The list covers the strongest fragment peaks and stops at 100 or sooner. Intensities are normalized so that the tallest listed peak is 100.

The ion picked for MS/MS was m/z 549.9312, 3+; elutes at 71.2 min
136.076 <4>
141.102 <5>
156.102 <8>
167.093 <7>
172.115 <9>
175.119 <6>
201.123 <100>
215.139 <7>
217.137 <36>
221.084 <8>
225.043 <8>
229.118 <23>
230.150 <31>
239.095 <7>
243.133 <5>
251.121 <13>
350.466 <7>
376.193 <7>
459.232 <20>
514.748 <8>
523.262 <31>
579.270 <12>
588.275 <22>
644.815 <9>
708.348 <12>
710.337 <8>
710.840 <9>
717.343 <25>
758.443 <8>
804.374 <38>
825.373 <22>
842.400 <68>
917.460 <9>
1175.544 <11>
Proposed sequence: DIMIEELSH[+57.0215]FSNR
Reliability: probable, 90%
Formula: C70H110N20O24S
Precursor error: -0.3 ppm
Bonds covered: 9 of 12
Protein: Myozenin-2 (Myoz2, Q9JJW5)
Protein positions: 41-53
Taxon: Mus musculus
Residues whose order the peaks leave open: D1-I2, S11-N12
Marked peaks: 201.123 -> a2; 804.374 -> y6; 523.262 -> y4; 717.343 -> y5; 229.118 -> b2; 588.275 -> y9++; 459.232 -> y7++; 579.270 -> y9-H2O++; 1175.544 -> y9; 644.815 -> y10++; 917.460 -> y7; 710.840 -> y11++ isotope; 514.748 -> y8-H2O++; 710.337 -> y11++; 215.139 -> internal IE-CO; 376.193 -> y3; 175.119 -> y1; 243.133 -> internal IE

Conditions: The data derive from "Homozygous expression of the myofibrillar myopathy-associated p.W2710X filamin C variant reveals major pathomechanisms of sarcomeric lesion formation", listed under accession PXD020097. Taxon: Mus musculus. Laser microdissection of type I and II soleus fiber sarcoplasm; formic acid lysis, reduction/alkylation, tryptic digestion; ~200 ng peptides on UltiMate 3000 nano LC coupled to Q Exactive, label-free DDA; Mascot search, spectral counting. Experimental condition: material: soleus muscle fiber sarcoplasm, laser-microdissected; extract: tryptic digest. The digestion used trypsin. These spectra were measured on Q Exactive.